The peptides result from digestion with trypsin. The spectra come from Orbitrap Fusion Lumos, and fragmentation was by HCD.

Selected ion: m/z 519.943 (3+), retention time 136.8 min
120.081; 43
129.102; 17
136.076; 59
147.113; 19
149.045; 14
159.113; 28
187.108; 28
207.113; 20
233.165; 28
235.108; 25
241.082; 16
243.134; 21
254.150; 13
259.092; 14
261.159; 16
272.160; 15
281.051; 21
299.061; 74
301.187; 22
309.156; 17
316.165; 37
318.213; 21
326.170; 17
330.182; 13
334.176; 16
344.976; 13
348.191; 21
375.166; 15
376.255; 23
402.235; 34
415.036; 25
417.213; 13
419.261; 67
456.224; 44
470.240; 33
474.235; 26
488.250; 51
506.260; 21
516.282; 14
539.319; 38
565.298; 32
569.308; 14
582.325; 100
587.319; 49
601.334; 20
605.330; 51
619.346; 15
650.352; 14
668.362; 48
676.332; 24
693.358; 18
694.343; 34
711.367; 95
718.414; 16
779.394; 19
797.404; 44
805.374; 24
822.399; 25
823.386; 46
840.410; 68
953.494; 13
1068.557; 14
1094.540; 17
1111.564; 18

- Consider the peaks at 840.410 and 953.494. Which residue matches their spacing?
  The step is 113.084; leucine or isoleucine (L/I) has residue mass 113.084 and matches it.

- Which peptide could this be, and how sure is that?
  VSFLSALEEYTK[+43.0058]K (90%)

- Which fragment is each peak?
  582.325 y4+ | 711.367 y5+ | 840.410 y6+ | 419.261 y3+ | 136.076 Y immonium | 605.330 b6+ | 587.319 b6-H2O+ | 823.386 y6-NH3+ | 120.081 F immonium | 316.165 b3-H2O+ | 694.343 y5-NH3+ | 402.235 y3-NH3+ | 565.298 y4-NH3+ | 233.165 int FL-CO | 187.108 b2+ | 159.113 a2+ | 235.108 int SF | 822.399 y6-H2O+ | 301.187 y2-NH3+ | 318.213 y2+ | 243.134 int LE | 348.191 int SFL | 207.113 int SF-CO | 147.113 y1+ | 1111.564 y9+ | 693.358 y5-H2O+ | 129.102 y1-H2O+ | 1094.540 y9-NH3+ | 241.082 int EE-H2O | 718.414 b7+ | 261.159 int FL | 334.176 b3+ | 272.160 int LSA | 259.092 int EE | 516.282 b5-H2O+ | 330.182 int SFL-H2O | 953.494 y7+ | 254.150 int LSA-H2O

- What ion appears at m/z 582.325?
  Assignment for m/z 582.325: y4+, i.e. the last 4 residues (YTKK), charge 1+.